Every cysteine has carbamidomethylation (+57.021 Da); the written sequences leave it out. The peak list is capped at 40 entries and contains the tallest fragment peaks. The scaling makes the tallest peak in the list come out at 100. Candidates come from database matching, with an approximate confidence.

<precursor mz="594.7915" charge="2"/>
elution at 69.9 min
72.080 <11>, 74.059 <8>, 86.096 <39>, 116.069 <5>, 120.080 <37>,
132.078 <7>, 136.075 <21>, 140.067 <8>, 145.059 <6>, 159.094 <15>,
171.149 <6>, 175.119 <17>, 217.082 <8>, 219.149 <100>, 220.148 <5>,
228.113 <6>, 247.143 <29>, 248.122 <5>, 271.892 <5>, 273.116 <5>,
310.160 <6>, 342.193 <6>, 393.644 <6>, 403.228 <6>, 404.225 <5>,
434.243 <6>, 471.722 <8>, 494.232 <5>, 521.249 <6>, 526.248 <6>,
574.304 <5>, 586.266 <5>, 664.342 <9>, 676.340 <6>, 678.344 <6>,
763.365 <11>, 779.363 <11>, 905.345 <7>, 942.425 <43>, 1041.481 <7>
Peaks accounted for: 175.119 is y1 +R; 403.228 is y3 +LD; 664.342 is y5 +NF; 779.363 is y6 +D; 942.425 is y7 +Y; 471.722 is y7^2+; 1041.481 is y8 +V; 521.249 is y8^2+; 247.143 is b2 +FV; 273.116 is y2-NH3; 219.149 is a2; 586.266 is prec-NH3^2+; 72.080 is imm V; 86.096 is imm L/I; 120.080 is imm F; 136.075 is imm Y
First choice: FVYDNFLDR
ID confidence: near certain, 99%
Elemental formula: C56H77N13O16; Theoretical neutral mass: 1187.5611 Da; Explained intensity: 69%; Cleavages seen: 6 of 8; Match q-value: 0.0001; Protein: Preprotein translocase subunit TatC (tatC2, I3R115); Residues whose order the peaks leave open: N5-F6, L7-D8

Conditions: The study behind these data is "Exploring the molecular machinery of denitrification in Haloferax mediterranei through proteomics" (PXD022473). Sampled organism(s): Haloferax mediterranei ATCC 33500. Experimental condition: strain: R-4 (ATCC 33500); material: membrane fraction (detergent micelles); genotype: wild type; treatment: anaerobic with 50 mM nitrate (denitrifying); time: 6 days anaerobic incubation; medium: 20% salt water with 0.5% yeast extract; extract: Triton X-100 solubilised membrane proteins; method: reversed-phase peptide LC, positive ESI QTOF, Auto MS/MS. Digestion of the proteins employed trypsin. The data were collected using CID fragmentation.